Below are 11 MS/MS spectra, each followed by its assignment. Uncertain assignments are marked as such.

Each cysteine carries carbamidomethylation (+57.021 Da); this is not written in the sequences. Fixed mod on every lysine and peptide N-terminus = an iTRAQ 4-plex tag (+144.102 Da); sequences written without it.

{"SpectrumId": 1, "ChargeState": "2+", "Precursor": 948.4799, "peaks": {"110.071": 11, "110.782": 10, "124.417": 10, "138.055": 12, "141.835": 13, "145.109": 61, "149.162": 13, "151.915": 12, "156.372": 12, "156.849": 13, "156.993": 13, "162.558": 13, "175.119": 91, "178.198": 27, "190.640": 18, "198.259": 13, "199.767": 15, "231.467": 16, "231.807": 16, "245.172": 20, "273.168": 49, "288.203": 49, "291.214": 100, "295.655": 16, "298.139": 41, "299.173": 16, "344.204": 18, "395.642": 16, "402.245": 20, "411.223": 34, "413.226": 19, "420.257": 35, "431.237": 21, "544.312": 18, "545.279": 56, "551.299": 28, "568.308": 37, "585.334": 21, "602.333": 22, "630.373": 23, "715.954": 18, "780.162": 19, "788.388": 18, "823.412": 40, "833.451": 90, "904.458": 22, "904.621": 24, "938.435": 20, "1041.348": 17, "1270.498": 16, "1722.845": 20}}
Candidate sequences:
1. QASNLADLDTGNMEK with an M+1 precursor, 99%
Cleavages seen: 9 of 14; Species: Mus musculus; Residues whose order the peaks leave open: L5-L8, T10-N12
Peaks accounted for: 291.214 is y1; 145.109 is intact tag; 545.279 is b4; 273.168 is b1; 823.412 is y6; 420.257 is y2; 551.299 is y3; 431.237 is b3; 245.172 is a1; 938.435 is y7; 402.245 is y2-18; 413.226 is b3-18; 344.204 is b2; 299.173 is internal NLA

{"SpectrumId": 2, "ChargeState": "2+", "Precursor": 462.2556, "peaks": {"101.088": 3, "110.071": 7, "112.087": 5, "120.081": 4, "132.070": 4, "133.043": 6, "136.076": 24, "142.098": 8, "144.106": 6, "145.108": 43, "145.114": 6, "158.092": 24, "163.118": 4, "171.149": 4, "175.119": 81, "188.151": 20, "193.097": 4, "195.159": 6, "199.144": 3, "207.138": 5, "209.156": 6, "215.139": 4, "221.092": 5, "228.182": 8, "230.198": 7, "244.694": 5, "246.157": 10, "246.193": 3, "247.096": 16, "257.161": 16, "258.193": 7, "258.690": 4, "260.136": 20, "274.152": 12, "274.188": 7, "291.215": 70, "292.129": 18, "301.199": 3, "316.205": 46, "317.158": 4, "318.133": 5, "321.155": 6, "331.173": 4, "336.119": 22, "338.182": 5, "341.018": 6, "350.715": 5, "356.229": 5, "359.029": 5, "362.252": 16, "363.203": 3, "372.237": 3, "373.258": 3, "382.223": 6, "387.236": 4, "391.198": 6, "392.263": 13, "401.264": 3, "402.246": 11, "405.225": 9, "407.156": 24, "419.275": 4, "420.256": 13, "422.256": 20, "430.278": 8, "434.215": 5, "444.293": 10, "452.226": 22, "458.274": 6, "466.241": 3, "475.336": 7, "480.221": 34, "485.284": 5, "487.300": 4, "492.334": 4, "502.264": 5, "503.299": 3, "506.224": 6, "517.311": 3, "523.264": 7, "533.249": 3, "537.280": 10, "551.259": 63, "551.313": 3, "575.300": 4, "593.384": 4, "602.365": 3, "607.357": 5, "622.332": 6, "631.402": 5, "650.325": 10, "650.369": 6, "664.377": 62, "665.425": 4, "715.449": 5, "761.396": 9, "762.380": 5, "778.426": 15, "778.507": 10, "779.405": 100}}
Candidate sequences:
1. N[+0.9840]GYAVVR, 99%
Cleavages seen: 6 of 6; Species: Mus musculus; Residues whose order the peaks leave open: none
Peaks accounted for: 175.119 is y1; 551.259 is b4; 664.377 is y6; 145.108 is intact tag; 480.221 is b3; 136.076 is imm Y; 158.092 is y1-17; 452.226 is a3; 260.136 is b1; 292.129 is internal GYA; 257.161 is y2-17; 444.293 is y4; 650.325 is b5; 523.264 is a4; 274.188 is y2; 622.332 is a5; 391.198 is internal GYAV; 356.229 is y3-17; 112.087 is imm R-17; 607.357 is y5; 317.158 is b2; 373.258 is y3; 533.249 is b4-18

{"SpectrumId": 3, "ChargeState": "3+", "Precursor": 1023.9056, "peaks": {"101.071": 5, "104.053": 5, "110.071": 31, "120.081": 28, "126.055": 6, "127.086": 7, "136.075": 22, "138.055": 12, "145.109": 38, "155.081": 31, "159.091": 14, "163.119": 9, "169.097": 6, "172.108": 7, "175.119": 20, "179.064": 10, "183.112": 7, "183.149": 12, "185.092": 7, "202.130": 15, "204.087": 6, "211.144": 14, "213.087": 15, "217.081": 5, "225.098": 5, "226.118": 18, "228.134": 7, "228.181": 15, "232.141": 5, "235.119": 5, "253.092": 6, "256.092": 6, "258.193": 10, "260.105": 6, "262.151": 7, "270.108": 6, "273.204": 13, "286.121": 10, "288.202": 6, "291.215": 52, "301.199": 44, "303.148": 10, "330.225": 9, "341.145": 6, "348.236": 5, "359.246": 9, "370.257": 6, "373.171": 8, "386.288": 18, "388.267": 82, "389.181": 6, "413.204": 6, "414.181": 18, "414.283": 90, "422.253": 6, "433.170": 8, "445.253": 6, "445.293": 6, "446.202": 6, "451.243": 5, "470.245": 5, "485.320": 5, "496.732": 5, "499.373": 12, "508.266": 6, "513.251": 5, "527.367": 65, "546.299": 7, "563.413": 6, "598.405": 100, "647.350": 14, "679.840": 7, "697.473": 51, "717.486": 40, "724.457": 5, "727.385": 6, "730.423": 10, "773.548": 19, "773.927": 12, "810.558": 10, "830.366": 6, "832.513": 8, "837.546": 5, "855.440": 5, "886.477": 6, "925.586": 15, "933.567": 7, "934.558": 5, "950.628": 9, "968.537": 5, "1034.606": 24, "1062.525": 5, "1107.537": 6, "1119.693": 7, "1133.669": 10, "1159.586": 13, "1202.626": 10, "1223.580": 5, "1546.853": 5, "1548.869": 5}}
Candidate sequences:
1. GVLIAVLDTGVDPGAPGMQVTTDGKPK with an M+1 precursor, 99%
Cleavages seen: 17 of 26; Residues whose order the peaks leave open: T9-D12, P13-A15, P16-Q19, G24-K25
Peaks accounted for: 598.405 is b5; 414.283 is b3; 388.267 is y2; 527.367 is b4; 291.215 is y1; 697.473 is b6; 301.199 is b2; 717.486 is y4; 145.109 is intact tag; 155.081 is internal PG; 1034.606 is y7; 414.181 is internal PGMQ; 226.118 is internal PGA; 386.288 is a3; 925.586 is b8; 213.087 is internal DP; 202.130 is b1; 273.204 is a2; 499.373 is a4; 773.927 is y12^2; 1133.669 is y8; 810.558 is b7; 286.121 is internal PGM; 359.246 is y4^2; 330.225 is internal GK; 832.513 is y5; 373.171 is internal DTGV; 185.092 is internal DP-28; 127.086 is internal PG-28; 546.299 is internal TDGK; 933.567 is y6; 228.134 is internal QV; 270.108 is internal DPG; 886.477 is y15^2; 445.253 is internal DGK; 370.257 is y2-18; 260.105 is internal MQ; 341.145 is internal DPGA; 169.097 is internal AP; 217.081 is internal DT; 513.251 is internal PGMQV; 104.053 is imm M; 1546.853 is y12; 101.071 is imm Q

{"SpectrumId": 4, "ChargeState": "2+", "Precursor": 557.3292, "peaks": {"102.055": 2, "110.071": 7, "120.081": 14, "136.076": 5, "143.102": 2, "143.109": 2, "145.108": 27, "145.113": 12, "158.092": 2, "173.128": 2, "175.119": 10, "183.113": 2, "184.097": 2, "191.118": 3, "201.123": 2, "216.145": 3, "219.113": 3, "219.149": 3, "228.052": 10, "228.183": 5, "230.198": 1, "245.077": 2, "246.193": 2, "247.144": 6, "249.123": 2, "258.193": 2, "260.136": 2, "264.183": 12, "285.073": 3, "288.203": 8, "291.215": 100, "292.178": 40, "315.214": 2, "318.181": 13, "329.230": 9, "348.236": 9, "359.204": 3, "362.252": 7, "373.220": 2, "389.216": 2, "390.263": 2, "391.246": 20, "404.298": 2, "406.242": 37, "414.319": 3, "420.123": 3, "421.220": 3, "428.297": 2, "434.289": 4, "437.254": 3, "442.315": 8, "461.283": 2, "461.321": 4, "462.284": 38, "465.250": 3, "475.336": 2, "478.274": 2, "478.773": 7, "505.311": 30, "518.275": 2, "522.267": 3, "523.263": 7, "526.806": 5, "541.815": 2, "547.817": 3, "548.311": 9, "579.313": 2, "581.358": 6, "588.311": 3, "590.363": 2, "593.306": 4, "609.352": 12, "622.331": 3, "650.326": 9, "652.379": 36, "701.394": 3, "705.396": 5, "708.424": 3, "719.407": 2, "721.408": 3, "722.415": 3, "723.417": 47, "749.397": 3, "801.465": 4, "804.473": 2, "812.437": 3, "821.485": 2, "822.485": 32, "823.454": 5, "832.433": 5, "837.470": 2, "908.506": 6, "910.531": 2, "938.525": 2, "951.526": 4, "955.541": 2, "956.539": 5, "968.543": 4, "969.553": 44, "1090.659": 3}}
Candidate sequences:
1. FVAFVDK, 99%
Cleavages seen: 6 of 6; Species: Bos taurus; Residues whose order the peaks leave open: none
Peaks accounted for: 291.215 is y1; 723.417 is y5; 292.178 is b1; 462.284 is b3; 406.242 is y2; 652.379 is y4; 822.485 is y6; 505.311 is y3; 145.108 is intact tag; 391.246 is b2; 120.081 is imm F; 318.181 is y4-17^2; 609.352 is b4; 264.183 is a1; 581.358 is a4; 247.144 is internal FV; 823.454 is b6; 434.289 is a3; 219.149 is internal FV-28; 191.118 is internal AF-28; 219.113 is internal AF; 708.424 is b5; 804.473 is y6-18; 389.216 is y2-17

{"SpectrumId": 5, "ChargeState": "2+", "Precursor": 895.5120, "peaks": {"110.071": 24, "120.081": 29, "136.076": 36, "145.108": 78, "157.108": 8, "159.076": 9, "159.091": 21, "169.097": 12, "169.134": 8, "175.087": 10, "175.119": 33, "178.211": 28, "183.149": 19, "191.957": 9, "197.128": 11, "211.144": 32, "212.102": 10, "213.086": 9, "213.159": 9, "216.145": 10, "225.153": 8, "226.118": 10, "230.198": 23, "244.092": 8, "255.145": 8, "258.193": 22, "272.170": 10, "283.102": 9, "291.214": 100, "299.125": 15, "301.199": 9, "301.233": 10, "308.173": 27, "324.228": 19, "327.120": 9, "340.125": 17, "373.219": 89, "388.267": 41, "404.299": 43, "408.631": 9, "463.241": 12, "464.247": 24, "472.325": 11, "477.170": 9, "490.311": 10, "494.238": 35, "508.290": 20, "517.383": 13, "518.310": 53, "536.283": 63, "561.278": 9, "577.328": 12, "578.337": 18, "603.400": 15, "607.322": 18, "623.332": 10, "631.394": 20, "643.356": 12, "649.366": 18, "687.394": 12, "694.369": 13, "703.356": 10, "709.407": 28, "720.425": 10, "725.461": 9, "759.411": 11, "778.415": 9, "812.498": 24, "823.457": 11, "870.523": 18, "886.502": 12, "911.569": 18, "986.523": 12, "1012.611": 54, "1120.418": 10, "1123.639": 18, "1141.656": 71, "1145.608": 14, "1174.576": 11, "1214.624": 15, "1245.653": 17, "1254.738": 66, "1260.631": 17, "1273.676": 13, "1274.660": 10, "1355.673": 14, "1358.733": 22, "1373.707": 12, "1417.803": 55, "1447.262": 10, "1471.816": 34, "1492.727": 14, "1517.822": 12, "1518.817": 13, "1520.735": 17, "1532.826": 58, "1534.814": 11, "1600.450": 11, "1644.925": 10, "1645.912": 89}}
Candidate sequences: not identified

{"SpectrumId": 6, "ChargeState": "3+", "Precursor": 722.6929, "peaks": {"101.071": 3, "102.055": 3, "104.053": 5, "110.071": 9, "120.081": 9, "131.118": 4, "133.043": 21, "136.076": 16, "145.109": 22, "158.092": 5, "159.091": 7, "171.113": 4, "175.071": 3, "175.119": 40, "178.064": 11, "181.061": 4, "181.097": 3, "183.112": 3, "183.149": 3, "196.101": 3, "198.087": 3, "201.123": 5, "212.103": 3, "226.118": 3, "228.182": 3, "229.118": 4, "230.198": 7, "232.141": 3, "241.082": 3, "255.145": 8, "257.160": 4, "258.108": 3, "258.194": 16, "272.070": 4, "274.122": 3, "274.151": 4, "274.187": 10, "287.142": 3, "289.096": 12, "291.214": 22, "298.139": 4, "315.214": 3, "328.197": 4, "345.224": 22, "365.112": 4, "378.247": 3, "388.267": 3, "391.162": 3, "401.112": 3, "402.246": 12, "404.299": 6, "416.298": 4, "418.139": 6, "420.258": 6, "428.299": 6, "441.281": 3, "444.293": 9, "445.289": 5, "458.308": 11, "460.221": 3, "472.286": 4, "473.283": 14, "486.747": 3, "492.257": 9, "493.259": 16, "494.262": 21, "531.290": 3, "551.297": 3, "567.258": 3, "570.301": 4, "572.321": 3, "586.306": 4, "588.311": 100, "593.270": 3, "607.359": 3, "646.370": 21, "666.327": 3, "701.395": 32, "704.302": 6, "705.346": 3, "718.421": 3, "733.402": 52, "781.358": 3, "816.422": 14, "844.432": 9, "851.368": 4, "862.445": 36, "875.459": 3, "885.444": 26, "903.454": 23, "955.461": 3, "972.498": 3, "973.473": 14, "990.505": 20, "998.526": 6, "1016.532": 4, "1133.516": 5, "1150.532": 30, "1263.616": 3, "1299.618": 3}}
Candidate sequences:
1. ISGADIN[+0.9840]SICQESGMLAVR, 99%
Cleavages seen: 16 of 18; Species: Mus musculus; Residues whose order the peaks leave open: G14-M15, L16-A17
Peaks accounted for: 588.311 is b5; 733.402 is y7; 175.119 is y1; 862.445 is y8; 701.395 is b6; 1150.532 is y10; 885.444 is b8-18; 903.454 is b8; 345.224 is b2; 145.109 is intact tag; 646.370 is y6; 133.043 is imm C(cam); 990.505 is y9; 258.194 is b1; 816.422 is b7; 473.283 is b4; 973.473 is y9-17; 289.096 is internal CQ; 402.246 is b3; 458.308 is y4; 274.187 is y2; 844.432 is y8-18; 230.198 is a1; 998.526 is b9-18; 418.139 is internal CQE; 158.092 is y1-17; 201.123 is internal SI; 1133.516 is y10-17; 445.289 is a4; 104.053 is imm M; 171.113 is internal AV; 328.197 is y3-17; 1016.532 is b9; 257.160 is y2-17; 229.118 is internal DI; 570.301 is b5-18; 972.498 is y9-18; 1263.616 is y11; 101.071 is imm Q; 486.747 is y9-18^2; 875.459 is a8; 572.321 is y5-17; 102.055 is imm E; 441.281 is y4-17; 258.108 is internal QE; 183.112 is internal SI-18; 274.122 is internal IC; 567.258 is y10-17^2

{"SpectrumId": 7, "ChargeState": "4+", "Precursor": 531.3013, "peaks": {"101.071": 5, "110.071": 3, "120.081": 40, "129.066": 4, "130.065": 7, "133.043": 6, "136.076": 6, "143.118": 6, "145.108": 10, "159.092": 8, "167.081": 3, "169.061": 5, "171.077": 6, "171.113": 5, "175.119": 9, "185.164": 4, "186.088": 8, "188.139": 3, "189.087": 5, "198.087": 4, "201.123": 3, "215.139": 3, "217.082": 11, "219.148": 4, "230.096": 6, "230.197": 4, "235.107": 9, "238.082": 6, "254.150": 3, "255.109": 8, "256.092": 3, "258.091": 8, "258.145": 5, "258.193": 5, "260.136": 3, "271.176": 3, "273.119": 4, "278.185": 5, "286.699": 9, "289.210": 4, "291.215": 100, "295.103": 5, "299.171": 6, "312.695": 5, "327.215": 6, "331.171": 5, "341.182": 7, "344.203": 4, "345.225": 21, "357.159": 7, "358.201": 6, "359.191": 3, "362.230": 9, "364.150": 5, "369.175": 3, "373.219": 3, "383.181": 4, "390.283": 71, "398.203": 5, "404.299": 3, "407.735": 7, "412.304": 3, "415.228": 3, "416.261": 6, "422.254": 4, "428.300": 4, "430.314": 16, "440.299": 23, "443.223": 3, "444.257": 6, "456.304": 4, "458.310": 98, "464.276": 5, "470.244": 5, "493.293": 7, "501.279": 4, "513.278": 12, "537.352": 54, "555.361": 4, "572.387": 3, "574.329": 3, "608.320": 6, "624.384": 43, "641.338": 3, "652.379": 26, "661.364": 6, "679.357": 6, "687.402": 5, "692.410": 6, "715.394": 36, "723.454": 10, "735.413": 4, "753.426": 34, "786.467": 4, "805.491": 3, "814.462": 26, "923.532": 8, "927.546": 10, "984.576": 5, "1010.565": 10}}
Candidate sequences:
1. LSIPCVLGQSGITDFVK, 99%
Cleavages seen: 15 of 16; Species: Mus musculus; Residues whose order the peaks leave open: G11-I12
Peaks accounted for: 291.215 is y1; 458.310 is b3; 390.283 is y2; 537.352 is y3; 120.081 is imm F; 715.394 is b5; 753.426 is y5; 814.462 is b6; 652.379 is y4; 440.299 is b3-18; 345.225 is b2; 430.314 is a3; 217.082 is internal TD; 927.546 is b7; 145.108 is intact tag; 1010.565 is y8; 923.532 is y7; 186.088 is internal GQ; 255.109 is internal GQS-18; 258.091 is internal PC; 357.159 is internal PCV; 327.215 is b2-18; 299.171 is internal LGQ; 230.096 is internal PC-28; 133.043 is imm C(cam); 143.118 is internal LG-28; 258.193 is b1; 258.145 is internal SGI; 189.087 is internal TD-28; 687.402 is a5; 470.244 is internal IPCV; 101.071 is imm Q; 171.113 is internal LG; 984.576 is b8; 364.150 is internal TDF; 786.467 is a6; 555.361 is b4; 273.119 is internal GQS; 735.413 is y5-18; 230.197 is a1; 201.123 is internal SI; 359.191 is internal SGIT; 215.139 is internal IT

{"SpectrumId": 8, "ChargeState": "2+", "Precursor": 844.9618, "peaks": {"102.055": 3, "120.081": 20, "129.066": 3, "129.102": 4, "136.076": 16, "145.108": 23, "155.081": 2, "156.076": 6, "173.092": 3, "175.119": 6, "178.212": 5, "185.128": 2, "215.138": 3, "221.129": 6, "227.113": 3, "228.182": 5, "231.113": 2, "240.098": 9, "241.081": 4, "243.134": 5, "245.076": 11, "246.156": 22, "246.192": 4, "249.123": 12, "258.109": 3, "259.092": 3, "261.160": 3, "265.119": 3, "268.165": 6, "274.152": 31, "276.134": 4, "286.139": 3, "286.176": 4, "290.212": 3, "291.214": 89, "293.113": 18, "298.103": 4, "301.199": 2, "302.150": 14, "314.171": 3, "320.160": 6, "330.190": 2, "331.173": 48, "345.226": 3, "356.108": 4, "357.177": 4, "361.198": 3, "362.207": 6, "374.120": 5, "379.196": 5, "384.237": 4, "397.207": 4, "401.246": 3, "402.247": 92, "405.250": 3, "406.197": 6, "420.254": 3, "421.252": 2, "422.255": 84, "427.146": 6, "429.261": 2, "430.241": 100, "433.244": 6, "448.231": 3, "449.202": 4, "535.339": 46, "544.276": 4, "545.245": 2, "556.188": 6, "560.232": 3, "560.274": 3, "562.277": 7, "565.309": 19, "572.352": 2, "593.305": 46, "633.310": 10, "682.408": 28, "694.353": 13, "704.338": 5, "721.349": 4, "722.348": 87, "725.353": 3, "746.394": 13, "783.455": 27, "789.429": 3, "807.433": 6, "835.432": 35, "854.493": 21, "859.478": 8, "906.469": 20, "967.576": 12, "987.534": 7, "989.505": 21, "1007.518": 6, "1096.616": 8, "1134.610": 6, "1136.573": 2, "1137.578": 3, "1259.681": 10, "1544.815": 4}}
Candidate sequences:
1. EGVYELATFLMK, 99%
Cleavages seen: 11 of 11; Species: Mus musculus; Residues whose order the peaks leave open: none
Peaks accounted for: 430.241 is b3; 402.247 is a3; 291.214 is y1; 722.348 is b5; 422.255 is y2; 331.173 is b2; 593.305 is b4; 535.339 is y3; 835.432 is b6; 274.152 is b1; 682.408 is y4; 783.455 is y5; 145.108 is intact tag; 246.156 is a1; 989.505 is b8-18; 854.493 is y6; 906.469 is b7; 120.081 is imm F; 565.309 is a4; 293.113 is internal YE; 136.076 is imm Y; 694.353 is a5; 249.123 is internal TF; 967.576 is y7; 1259.681 is y9; 1096.616 is y8; 807.433 is a6; 268.165 is internal LAT-18; 320.160 is internal GVY; 1007.518 is b8; 433.244 is internal LATF; 406.197 is internal YEL; 221.129 is internal TF-28; 362.207 is internal TFL; 704.338 is b5-18; 243.134 is internal EL; 449.202 is internal GVYE; 286.176 is internal LAT; 173.092 is internal AT; 314.171 is internal ELA; 102.055 is imm E; 1137.578 is b9-18 13C; 261.160 is internal FL; 265.119 is internal YE-28; 215.138 is internal EL-28; 185.128 is internal LA; 1136.573 is b9-18; 231.113 is internal TF-18; 155.081 is internal AT-18

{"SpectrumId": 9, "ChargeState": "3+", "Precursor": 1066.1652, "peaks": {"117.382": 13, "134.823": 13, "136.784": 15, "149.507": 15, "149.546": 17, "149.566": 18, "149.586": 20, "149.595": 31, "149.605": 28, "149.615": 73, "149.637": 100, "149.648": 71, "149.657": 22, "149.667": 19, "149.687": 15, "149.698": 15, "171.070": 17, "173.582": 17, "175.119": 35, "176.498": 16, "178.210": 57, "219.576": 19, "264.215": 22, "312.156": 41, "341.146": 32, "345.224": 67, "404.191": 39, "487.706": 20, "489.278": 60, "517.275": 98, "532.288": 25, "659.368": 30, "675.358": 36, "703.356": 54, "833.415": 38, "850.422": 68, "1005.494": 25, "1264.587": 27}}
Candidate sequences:
1. DSGLWFPVDPGADASLCGMAATGASGTN[+0.9840]AVR, 85%
Cleavages seen: 9 of 30; Species: Mus musculus; Residues whose order the peaks leave open: D1-G3, P7-C17, G18-A20, A21-T22, G23-N28, A29-V30
Peaks accounted for: 517.275 is b4; 850.422 is b6; 345.224 is y3; 489.278 is a4; 703.356 is b5; 312.156 is internal PVD; 404.191 is b3; 833.415 is y9; 675.358 is a5; 175.119 is y1; 341.146 is internal DPGA; 1264.587 is y14; 1005.494 is y11

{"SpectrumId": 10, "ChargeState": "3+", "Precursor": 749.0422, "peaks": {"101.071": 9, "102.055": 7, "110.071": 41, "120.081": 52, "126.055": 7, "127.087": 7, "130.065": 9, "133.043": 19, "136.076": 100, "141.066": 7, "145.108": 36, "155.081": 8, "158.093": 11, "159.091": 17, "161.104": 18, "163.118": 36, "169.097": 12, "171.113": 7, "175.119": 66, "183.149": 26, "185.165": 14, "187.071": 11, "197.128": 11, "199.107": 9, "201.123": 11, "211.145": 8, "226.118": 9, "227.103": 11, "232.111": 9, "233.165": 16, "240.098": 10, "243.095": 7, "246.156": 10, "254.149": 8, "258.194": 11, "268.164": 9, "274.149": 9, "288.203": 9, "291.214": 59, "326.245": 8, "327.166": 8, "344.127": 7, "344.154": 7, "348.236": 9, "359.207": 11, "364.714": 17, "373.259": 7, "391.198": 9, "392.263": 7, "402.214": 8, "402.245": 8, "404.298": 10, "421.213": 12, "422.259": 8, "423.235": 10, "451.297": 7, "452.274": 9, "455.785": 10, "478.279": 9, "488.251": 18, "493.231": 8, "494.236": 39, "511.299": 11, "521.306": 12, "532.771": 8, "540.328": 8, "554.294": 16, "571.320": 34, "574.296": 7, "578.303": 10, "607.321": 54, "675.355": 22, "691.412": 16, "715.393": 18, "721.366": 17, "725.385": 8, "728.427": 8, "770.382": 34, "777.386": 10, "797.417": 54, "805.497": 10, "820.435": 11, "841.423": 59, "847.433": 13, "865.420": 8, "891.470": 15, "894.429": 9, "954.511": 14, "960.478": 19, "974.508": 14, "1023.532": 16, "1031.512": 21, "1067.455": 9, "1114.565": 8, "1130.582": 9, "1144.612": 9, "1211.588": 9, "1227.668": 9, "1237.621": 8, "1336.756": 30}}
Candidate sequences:
1. FSDIYALCVAYPEPLGER with an M+1 precursor, 99%
Cleavages seen: 11 of 17; Species: Mus musculus; Residues whose order the peaks leave open: F1-D3, P12-E13, P14-E17
Peaks accounted for: 136.076 is imm Y; 175.119 is y1; 841.423 is b6; 797.417 is y7; 607.321 is b4; 120.081 is imm F; 494.236 is b3; 145.108 is intact tag; 571.320 is y5; 770.382 is b5; 1031.512 is y9; 133.043 is imm C(cam); 960.478 is y8; 554.294 is y5-17; 954.511 is b7; 158.093 is y1-17; 268.164 is internal PLG; 1130.582 is y10; 344.154 is y3-17; 102.055 is imm E

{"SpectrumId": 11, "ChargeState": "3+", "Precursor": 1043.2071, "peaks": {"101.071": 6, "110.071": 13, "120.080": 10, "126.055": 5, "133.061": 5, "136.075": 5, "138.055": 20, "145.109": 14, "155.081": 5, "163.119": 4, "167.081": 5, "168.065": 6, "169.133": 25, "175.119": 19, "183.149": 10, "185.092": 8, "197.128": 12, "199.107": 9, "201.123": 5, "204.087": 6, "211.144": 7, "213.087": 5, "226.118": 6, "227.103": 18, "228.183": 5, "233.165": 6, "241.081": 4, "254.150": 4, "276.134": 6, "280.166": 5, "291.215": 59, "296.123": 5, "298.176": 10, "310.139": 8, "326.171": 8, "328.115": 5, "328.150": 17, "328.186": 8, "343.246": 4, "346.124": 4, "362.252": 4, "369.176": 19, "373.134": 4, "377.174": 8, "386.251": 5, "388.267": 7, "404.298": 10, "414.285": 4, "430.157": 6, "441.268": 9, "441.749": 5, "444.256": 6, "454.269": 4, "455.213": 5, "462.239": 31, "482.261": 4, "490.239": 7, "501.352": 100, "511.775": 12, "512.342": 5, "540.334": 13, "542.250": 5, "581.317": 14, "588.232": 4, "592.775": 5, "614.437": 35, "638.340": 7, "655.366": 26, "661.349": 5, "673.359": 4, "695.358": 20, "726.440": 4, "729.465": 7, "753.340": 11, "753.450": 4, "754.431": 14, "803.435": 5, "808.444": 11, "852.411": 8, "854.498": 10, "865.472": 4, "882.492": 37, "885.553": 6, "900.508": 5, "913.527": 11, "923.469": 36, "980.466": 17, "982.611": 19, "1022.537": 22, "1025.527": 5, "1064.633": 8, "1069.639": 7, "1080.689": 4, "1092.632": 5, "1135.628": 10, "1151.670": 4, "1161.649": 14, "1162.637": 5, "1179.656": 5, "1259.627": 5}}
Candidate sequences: not identified

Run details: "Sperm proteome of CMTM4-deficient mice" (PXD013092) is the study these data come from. Organism of origin: Mus musculus. Conditions of this sample: material: sperm; itraq mix: Cmtm4 knockout and wild type. Digestion: trypsin. The instrument in this experiment was Q Exactive.